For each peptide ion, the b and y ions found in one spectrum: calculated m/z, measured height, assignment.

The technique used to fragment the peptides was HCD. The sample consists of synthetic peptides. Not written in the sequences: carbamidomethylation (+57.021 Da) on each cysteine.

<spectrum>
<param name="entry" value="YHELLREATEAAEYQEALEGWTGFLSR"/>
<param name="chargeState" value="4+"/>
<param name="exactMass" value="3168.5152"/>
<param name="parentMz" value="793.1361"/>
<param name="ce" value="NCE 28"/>
<mz_values>175.119 262.151 301.130 375.235 430.172 433.730 462.240 505.248 506.764 522.303 526.762 543.256 557.288 559.602 579.325 583.304 602.288 621.809 645.302 656.340 657.328 668.981 680.373 692.846 747.373 757.368 812.441 838.899 866.452 902.929 923.473 941.484 967.450 1002.969 1012.521 1052.516 1059.510 1113.569 1124.032 1152.543 1165.600 1236.637 1242.611 1313.648 1365.680 1384.686 1513.728 1676.792</mz_values>
<intensity_values>11 16 11 10 4 4 1 1 1 11 2 2 2 6 63 4 11 9 29 1 26 9 49 34 2 100 2 28 30 30 88 2 39 52 6 47 12 3 7 12 14 5 6 5 3 6 7 3</intensity_values>
<ion>"y1" "y2" "b2" "y3" "b3" "y7++" "y8++" "b13+++" "b8++" "y4" "y9++" "b4" "b9++" "b14+++" "y5" "y10++" "b15+++" "b10++" "b16+++" "b5" "b11++" "b17+++" "y6" "b12++" "y13++" "b13++" "b6" "b14++" "y7" "b15++" "y8" "b7" "b16++" "b17++" "b8" "y9" "b18++" "b9" "b19++" "b20++" "y10" "y11" "b10" "b11" "y12" "b12" "b13" "b14"</ion>
</spectrum>

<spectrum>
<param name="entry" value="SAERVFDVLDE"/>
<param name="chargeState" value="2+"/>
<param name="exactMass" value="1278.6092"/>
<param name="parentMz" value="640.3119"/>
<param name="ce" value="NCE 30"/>
<mz_values>148.060 159.076 263.087 376.171 403.196 444.220 452.730 475.240 509.272 543.289 566.785 590.267 690.357 805.384 904.452 1017.536 1121.547 1132.563</mz_values>
<intensity_values>39 4 100 12 13 6 8 2 1 8 1 2 14 83 97 67 2 24</intensity_values>
<ion>"y1" "b2" "y2" "y3" "b7++" "b4" "b8++" "y4" "b9++" "b5" "b10++" "y5" "b6" "b7" "b8" "b9" "y9" "b10"</ion>
</spectrum>

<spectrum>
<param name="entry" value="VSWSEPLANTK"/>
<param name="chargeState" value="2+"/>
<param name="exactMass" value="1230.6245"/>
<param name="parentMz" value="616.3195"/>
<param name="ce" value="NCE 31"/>
<mz_values>147.113 187.108 248.160 322.192 362.203 373.187 433.241 460.219 523.269 546.325 643.377 772.420 859.452 1045.531 1132.563</mz_values>
<intensity_values>4 16 4 16 14 1 17 1 7 4 100 23 88 29 20</intensity_values>
<ion>"y1" "b2" "y2" "y6++" "y3" "b3" "y4" "b4" "y9++" "y5" "y6" "y7" "y8" "y9" "y10"</ion>
</spectrum>

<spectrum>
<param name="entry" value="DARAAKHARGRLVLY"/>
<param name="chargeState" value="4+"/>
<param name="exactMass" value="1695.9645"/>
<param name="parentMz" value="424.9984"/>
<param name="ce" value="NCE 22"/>
<mz_values>182.081 362.217 505.971 542.822</mz_values>
<intensity_values>50 25 100 50</intensity_values>
<ion>"y1" "y9+++" "b14+++" "y9++"</ion>
</spectrum>

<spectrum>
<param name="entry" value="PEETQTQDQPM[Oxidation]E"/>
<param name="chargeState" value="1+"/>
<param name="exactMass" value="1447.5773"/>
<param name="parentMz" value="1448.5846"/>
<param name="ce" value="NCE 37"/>
<mz_values>227.103 295.096 356.145 392.149 457.193 585.251 686.299 814.358 929.385 1057.443</mz_values>
<intensity_values>93 33 100 81 43 29 13 8 12 2</intensity_values>
<ion>"b2" "y2" "b3" "y3" "b4" "b5" "b6" "b7" "b8" "b9"</ion>
</spectrum>

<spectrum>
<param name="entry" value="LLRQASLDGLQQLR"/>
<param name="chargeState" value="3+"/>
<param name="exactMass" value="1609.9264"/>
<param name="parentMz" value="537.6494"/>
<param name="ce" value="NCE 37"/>
<mz_values>175.119 227.175 256.171 272.664 288.203 329.206 335.206 383.277 416.262 449.261 511.335 544.320 582.372 657.404 669.404 692.886 714.426 749.428 782.488 829.453 897.515 942.537 954.537 1029.569 1067.621</mz_values>
<intensity_values>28 3 1 2 16 2 4 11 37 2 9 100 15 14 51 7 60 4 10 50 21 7 36 1 4</intensity_values>
<ion>"y1" "b2" "b4++" "y4++" "y2" "y5++" "b6++" "b3" "y3" "b8++" "b4" "y4" "b5" "y5" "b6" "y12++" "y6" "y13++" "b7" "y7" "b8" "y8" "b9" "y9" "b10"</ion>
</spectrum>

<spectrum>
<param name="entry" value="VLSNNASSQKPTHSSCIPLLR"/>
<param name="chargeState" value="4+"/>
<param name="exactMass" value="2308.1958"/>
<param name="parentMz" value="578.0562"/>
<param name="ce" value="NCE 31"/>
<mz_values>175.119 213.160 249.674 288.203 401.287 473.263 498.340 528.278 541.792 563.796 570.970 594.649 599.315 611.424 614.320 632.663 640.843 670.678 674.674 682.849 686.347 699.688 704.890 712.369 726.365 737.383 768.919 771.455 812.435 855.951 858.487 891.470 945.519 948.491 1005.513 1011.507 1280.678</mz_values>
<intensity_values>30 54 10 6 2 4 82 4 16 4 6 8 8 8 4 12 62 18 6 6 4 100 20 6 4 26 8 16 28 86 26 38 32 32 14 6 24</intensity_values>
<ion>"y1" "b2" "y4++" "y2" "y3" "y8++" "y4" "b5" "y9++" "b11++" "y15+++" "y16+++" "b6" "y5" "b12++" "y17+++" "y11++" "y18+++" "b19+++" "b13++" "b7" "y19+++" "y12++" "b20+++" "b14++" "y20+++" "y13++" "y6" "y14++" "y15++" "y7" "y16++" "y8" "y17++" "y18++" "b19++" "y11"</ion>
</spectrum>

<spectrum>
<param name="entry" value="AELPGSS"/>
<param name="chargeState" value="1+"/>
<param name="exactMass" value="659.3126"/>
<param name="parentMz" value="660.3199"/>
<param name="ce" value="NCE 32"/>
<mz_values>193.082 201.087 250.103 314.171 347.156 460.240</mz_values>
<intensity_values>5 15 3 3 100 10</intensity_values>
<ion>"y2" "b2" "y3" "b3" "y4" "y5"</ion>
</spectrum>